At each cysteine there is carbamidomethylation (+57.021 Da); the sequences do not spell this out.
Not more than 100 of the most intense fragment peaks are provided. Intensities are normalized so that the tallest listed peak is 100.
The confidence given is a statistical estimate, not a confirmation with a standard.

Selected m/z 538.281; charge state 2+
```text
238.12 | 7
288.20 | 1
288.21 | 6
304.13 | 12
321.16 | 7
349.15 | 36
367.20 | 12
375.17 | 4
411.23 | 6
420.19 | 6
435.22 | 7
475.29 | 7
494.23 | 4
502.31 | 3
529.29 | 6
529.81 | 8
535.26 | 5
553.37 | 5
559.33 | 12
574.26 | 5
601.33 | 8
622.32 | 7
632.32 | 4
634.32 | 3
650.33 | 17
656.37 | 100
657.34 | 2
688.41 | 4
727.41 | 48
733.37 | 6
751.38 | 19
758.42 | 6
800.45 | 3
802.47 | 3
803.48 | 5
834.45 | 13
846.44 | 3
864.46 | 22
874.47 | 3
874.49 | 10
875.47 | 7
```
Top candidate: SNFAPGVDLR
Estimated confidence: 0.99
Not ruled out: none
Modifications: none; Calculated mass: 1074.5458 Da; Matched intensity: 48%; Bond coverage: 6 of 9; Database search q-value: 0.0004; From protein: Electron transfer flavoprotein-ubiquinone oxidoreductase (CHLRE_02g094300v5, A0A2K3E1J5); Position in protein: 164-173; Protein's organism: Chlamydomonas reinhardtii
Ion assignments: 288.20 (y2), 321.16 (a3), 349.15 (b3), 420.19 (b4), 559.33 (y5), 574.26 (b6), 656.37 (y6), 727.41 (y7), 874.47 (y8)

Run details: Sample origin: Chlamydomonas reinhardtii. Recorded for this sample: material: purified mitochondria; extract: immunoprecipitation eluate. Proteolytic enzyme: trypsin. Acquired on Q Exactive.